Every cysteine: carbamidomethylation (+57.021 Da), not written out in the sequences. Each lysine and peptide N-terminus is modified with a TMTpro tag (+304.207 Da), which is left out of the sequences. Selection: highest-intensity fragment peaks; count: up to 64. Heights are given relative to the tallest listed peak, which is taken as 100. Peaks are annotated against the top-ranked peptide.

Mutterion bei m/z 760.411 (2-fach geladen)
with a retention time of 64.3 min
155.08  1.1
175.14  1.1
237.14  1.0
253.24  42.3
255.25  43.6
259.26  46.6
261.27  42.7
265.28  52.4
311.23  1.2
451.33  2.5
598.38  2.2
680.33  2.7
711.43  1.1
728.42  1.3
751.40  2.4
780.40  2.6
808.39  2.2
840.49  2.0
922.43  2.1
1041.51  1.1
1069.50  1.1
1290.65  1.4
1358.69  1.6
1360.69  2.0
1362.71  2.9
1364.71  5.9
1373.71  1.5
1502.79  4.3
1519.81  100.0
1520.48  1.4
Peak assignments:
451.33	y1
598.38	y2
840.49	y5
680.33	b4
808.39	b6
922.43	b7
1069.50	b8
1041.51	a8
751.40	precursor-H2O^2
1519.81	precursor
Candidate: GCGTGANFK (prob. 0.75)

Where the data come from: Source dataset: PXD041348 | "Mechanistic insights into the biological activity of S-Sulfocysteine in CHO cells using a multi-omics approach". The analysed material came from Cricetulus griseus. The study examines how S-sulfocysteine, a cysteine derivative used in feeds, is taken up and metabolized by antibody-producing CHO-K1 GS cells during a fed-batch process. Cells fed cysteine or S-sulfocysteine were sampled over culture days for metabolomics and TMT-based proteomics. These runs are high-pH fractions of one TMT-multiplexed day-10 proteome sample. Proteins were subjected to digestion with trypsin. Instrument used: timsTOF Pro.